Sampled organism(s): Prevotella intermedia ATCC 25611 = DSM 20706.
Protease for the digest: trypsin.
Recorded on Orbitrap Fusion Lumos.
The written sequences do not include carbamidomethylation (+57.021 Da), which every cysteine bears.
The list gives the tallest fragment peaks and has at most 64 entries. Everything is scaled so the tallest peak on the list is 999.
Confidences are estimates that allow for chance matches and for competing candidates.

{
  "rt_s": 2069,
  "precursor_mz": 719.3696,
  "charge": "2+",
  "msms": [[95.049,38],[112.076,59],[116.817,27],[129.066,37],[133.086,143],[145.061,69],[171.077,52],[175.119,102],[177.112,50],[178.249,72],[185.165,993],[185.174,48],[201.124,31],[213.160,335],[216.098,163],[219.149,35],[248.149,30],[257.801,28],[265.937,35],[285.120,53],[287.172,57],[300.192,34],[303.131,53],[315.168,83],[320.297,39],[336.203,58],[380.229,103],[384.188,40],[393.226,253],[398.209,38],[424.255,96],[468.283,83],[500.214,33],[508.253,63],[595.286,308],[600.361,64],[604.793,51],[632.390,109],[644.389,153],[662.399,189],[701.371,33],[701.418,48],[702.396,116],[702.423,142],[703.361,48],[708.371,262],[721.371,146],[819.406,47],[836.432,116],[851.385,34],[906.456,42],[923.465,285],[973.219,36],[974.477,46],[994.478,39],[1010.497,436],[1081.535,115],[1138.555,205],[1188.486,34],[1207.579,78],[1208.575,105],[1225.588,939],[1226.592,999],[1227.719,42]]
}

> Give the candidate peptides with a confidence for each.
VISGASSQLSDAFR, 99%

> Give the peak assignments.
y1	175.119
y3	393.226
y4	508.253
y5	595.286
y6	708.371
y7	836.432
y8	923.465
y9	1010.497
y10	1081.535
y11	1138.555
y12	1225.588
b2	213.160
b3	300.192
y7-17	819.406
y12-18	1207.579
y12-17	1208.575
a2	185.165
int GA	129.066
int SG	145.061
int IS	201.124
int SQ	216.098
int SSQ-18	285.120
int SSQ	303.131
y12 M+1	1226.592

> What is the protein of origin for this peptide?
Metalloendopeptidase PepO (CLI71_04170, A0A0S3UJX5), residues 308 to 321 (shared; other genes: 7).

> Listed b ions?
b2 and b3.